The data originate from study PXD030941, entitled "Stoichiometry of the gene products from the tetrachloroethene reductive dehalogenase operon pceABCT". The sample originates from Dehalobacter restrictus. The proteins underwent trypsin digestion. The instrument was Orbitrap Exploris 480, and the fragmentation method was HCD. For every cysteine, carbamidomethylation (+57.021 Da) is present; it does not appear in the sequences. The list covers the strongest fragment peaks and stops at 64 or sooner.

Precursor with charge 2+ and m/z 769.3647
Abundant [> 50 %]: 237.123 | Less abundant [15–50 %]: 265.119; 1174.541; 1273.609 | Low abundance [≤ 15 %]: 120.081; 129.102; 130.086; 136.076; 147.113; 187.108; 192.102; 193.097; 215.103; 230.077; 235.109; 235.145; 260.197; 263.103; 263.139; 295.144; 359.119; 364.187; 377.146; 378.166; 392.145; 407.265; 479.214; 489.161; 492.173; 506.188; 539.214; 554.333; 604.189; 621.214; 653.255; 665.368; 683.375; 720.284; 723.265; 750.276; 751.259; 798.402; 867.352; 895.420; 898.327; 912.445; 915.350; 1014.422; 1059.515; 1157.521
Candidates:
1. TYVDFNDEFFLK (99%)
Mods: none; Chemical formula: C74H100N14O22; Mass error: +0.8 ppm; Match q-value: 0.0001; Order taken from the database: T1-Y2
Ions assigned:
| m/z | ion |
|---|---|
| 120.08 | Imm-F |
| 129.10 | y1-H2O |
| 130.09 | y1-NH3 |
| 136.08 | Imm-Y |
| 147.11 | y1 |
| 187.11 | int(VD-CO) |
| 215.10 | int(VD) |
| 230.08 | int(ND) |
| 235.11 | int(DF-CO) |
| 235.15 | int(YV-CO) |
| 237.12 | a2 |
| 260.20 | y2 |
| 263.10 | int(DF) |
| 263.14 | int(YV) |
| 265.12 | b2 |
| 295.14 | int(FF) |
| 359.12 | int(NDE) |
| 364.19 | b3 |
| 377.15 | int(DFN) |
| 378.17 | int(YVD) |
| 392.15 | int(DEF) |
| 407.27 | y3 |
| 479.21 | b4 |
| 492.17 | int(DFND) |
| 506.19 | int(FNDE) |
| 539.21 | int(DEFF) |
| 554.33 | y4 |
| 665.37 | y5-H2O |
| 683.38 | y5 |
| 798.40 | y6 |
| 895.42 | y7-NH3 |
| 912.45 | y7 |
| 1059.52 | y8 |
| 1157.52 | y9-NH3 |
| 1174.54 | y9 |
| 1273.61 | y10 |